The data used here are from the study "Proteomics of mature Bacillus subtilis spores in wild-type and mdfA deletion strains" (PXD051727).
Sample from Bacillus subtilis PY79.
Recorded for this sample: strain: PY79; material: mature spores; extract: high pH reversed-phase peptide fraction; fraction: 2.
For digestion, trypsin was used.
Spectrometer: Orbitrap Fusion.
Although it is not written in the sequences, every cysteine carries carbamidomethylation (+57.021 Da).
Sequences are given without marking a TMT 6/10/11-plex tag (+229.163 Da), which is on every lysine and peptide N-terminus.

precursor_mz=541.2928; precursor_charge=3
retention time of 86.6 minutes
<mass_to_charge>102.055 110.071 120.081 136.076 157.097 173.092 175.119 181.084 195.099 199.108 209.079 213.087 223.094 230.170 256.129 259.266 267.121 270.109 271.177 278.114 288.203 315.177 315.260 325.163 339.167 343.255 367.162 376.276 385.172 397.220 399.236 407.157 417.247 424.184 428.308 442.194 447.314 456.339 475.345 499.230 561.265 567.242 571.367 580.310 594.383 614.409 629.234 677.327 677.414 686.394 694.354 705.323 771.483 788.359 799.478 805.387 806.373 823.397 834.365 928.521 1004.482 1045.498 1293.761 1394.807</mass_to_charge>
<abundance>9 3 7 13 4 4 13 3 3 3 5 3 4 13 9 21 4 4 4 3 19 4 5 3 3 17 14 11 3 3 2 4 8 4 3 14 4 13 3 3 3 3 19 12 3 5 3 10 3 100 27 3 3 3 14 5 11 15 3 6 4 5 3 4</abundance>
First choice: LIN(deam)DLENYELR
Assignment confidence: 99%
Alternative assignments: -
Modifications: deamidation on N3
Calculated mass: 1620.8562 Da
Mass error: +0.2 ppm
Matched intensity: 64%
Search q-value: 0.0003
Source protein: Probable NADH-dependent butanol dehydrogenase 1 (yugJ, O05239)
Residues: 231-241
Measured neutral mass: 1620.857 Da
Peak annotations: 175.119 is y1+, 288.203 is y2+, 417.247 is y3+, 580.310 is y4+, 694.354 is y5+, 823.397 is y6+, 343.255 is b1+, 456.339 is b2+, 571.367 is b3+, 686.394 is b4+, 799.478 is b5+, 928.521 is b6+, 271.177 is y2-NH3+, 399.236 is y3-H2O+, 677.327 is y5-NH3+, 339.167 is y5-NH3++, 805.387 is y6-H2O+, 806.373 is y6-NH3+, 315.260 is a1+, 771.483 is a5+, 278.114 is int. NY, 407.157 is int. ENY, 102.055 is imm E, 136.076 is imm Y, 230.170 is whole tag